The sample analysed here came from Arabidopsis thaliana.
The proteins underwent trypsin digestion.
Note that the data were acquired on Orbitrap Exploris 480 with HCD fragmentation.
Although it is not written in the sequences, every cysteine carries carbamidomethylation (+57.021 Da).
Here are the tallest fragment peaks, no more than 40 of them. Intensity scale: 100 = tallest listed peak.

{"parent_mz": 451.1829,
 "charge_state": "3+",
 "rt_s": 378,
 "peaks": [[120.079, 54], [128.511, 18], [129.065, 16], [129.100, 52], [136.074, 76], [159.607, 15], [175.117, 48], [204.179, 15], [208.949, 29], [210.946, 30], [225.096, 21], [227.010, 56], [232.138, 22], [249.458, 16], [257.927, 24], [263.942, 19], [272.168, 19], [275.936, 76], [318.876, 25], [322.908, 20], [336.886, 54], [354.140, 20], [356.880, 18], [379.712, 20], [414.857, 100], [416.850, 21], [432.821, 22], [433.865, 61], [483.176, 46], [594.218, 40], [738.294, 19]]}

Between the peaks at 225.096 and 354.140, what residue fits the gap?
A difference of 129.044 is observed; it matches glutamate (E), residue mass 129.043.

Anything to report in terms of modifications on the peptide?
None to report.

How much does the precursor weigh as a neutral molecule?
1350.527 Da = 3 × (m/z − 1.00728).

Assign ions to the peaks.
ion	m/z
y1 +R	175.12
y2 +G	232.14
y5 +CSD	594.22
b2 +SH	225.10
b3 +E	354.14
b4 +E	483.18
imm. F	120.08

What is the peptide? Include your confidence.
1. SHEEFQCSDGR, probability 0.99

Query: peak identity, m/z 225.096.
m/z: 225.096 | Ion: b2 | Description: the first 2 residues (SH), charge 1+

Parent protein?
Uncharacterized protein (At2g41960, A0A178VTC6), residues 710 to 720 (shared; other genes: 4).

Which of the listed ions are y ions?
y1, y2 and y5.